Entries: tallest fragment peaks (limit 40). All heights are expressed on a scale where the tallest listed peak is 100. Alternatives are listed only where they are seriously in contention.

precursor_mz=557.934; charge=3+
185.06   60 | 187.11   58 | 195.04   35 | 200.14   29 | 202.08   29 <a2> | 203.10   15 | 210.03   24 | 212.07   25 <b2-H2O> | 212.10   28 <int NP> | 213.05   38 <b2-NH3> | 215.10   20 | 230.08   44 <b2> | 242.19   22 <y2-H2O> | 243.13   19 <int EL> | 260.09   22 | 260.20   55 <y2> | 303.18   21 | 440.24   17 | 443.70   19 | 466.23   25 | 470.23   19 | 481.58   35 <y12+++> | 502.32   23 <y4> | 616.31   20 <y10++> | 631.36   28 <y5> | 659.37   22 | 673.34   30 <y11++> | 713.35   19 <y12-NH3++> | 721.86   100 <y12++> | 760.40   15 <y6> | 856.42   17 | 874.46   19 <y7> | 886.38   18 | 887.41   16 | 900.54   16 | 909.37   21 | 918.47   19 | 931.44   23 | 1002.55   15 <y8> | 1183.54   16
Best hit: DNPNNDKNEELELK
How sure: 99%
Molecular formula: C68H110N20O29 | Monoisotopic mass: 1670.7748 Da | Share of listed intensity explained: 52% | Bond coverage: 9 of 13 | Stretches of unproven order: D1-N2, N5-D6, L11-E12, L13-K14

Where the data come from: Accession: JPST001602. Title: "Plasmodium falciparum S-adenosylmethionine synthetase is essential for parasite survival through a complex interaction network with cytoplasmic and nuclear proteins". Proteins were subjected to digestion with trypsin. For these spectra the fragmentation method was HCD.